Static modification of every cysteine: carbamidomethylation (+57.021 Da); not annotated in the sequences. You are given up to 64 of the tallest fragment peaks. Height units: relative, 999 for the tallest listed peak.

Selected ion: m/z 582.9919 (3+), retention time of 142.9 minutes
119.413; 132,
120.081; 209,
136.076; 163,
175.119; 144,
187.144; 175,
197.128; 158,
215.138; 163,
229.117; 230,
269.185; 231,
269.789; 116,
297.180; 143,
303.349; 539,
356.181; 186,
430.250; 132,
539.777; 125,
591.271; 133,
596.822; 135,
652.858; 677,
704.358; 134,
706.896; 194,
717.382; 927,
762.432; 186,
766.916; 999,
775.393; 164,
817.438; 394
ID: none found
Measured neutral mass: 1745.954 Da

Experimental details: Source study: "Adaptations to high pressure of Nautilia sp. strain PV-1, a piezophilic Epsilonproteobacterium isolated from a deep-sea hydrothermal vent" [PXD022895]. The sample derives from Nautilia sp. PV-1. Protease used: trypsin. Instrument for these spectra: Q Exactive HF.